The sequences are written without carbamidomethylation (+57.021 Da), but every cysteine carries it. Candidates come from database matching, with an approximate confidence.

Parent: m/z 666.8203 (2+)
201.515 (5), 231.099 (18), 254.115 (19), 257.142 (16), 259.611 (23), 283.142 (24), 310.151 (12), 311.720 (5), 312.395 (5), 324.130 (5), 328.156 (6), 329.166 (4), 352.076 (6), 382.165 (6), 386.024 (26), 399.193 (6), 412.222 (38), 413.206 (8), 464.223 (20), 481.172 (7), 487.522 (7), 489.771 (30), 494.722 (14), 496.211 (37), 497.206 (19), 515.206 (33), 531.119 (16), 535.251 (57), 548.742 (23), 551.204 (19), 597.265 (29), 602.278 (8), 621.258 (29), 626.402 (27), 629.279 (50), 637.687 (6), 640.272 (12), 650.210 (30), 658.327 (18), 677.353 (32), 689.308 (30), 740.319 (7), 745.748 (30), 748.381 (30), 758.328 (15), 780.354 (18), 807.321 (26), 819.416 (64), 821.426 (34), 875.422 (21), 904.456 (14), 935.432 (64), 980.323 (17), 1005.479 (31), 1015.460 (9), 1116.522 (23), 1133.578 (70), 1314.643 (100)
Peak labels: {"677.353": "y7+", "748.381": "y8+", "819.416": "y9+", "1005.479": "y11+", "328.156": "b3+", "399.193": "b4+", "494.722": "y11-NH3++", "1116.522": "y12-NH3+", "310.151": "b3-H2O+", "382.165": "b4-NH3+", "496.211": "b5-H2O+", "497.206": "b5-NH3+", "780.354": "b9-H2O+"}
Interpretation: QAQADAAAAASETK [0.90]
Calculated mass: 1331.6317 Da | Error: -4.3 ppm | Share of listed intensity explained: 22% | Bonds covered: 5 of 13 | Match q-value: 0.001 | From protein: glutathione transferase (LOC123049448, A0A3B5XZ71) | Location: 222-235 | Neutral mass: 1331.626 Da | Stretches of unproven order: Q1-Q3, A8-K14

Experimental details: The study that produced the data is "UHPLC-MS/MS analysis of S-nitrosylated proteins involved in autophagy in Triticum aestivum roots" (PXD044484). This sample is of Triticum aestivum origin. Conditions of this sample: strain: Kazanskaya Yubileinaya; material: root tips; extract: water-soluble proteins, in-gel trypsin digest of excised gel band. Digestion: trypsin. The data come from timsTOF Pro 2.